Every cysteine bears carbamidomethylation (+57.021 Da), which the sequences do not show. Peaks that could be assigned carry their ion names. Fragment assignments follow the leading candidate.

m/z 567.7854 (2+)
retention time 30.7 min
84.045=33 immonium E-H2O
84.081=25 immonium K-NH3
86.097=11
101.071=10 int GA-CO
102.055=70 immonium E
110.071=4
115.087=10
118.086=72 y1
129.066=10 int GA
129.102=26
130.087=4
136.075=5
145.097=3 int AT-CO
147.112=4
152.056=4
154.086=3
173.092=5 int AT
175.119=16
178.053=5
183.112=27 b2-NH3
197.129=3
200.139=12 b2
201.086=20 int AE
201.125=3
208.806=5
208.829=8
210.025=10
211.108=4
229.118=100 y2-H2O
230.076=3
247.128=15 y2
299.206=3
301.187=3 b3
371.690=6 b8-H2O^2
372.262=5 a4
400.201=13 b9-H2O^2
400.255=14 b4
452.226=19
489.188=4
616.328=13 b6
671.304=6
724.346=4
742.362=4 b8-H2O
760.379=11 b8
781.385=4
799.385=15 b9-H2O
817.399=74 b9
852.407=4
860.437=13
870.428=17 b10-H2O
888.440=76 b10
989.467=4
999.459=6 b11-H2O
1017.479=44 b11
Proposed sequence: KATVTDGSGAEV, 0.99
Precursor mass error: -0.2 ppm | Matched intensity: 79% | From protein: Trigger factor (tig, A0A9R0UC52) | Protein positions: 420-431 | Protein's organism: Amycolatopsis mediterranei | Precursor neutral mass: 1133.556 Da | Order not shown by the fragments: K1-A2, T5-D6, G7-S8

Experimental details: The biological material was derived from Amycolatopsis mediterranei S699. The sample: material: cells. The proteins underwent trypsin digestion. Mass spectrometer used: Q Exactive.